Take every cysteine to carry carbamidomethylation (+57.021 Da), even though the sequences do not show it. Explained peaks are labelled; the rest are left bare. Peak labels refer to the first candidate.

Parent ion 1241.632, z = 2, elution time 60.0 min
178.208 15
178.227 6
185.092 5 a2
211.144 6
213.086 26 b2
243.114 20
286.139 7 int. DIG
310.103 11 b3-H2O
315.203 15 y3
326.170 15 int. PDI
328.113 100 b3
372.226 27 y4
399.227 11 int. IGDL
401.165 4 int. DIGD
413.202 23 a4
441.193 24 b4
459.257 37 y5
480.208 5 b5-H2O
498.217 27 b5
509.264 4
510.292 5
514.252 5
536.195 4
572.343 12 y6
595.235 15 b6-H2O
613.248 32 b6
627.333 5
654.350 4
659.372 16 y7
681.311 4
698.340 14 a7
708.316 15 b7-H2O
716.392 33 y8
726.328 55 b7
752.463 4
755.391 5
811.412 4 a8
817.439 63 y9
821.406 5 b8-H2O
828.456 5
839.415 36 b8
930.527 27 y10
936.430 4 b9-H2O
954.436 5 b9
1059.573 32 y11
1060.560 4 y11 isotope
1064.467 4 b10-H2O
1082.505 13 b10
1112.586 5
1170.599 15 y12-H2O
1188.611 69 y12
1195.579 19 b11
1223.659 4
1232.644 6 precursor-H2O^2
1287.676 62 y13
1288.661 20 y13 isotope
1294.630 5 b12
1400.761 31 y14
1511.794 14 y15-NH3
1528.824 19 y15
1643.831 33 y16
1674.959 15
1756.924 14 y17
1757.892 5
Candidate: DPDIGDLLDQLVEEITGSLSGPAK (prob. 0.99)
PTMs: none
Formula: C107H176N26O41
Monoisotopic mass: 2481.2486 Da
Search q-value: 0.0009
Observed mass: 2481.249 Da

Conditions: Recorded for this sample: run type: standard; material: synthetic tryptic peptide pool. The spectra come from Orbitrap Fusion ETD, and fragmentation was by HCD. Sample: chemically synthesised peptides.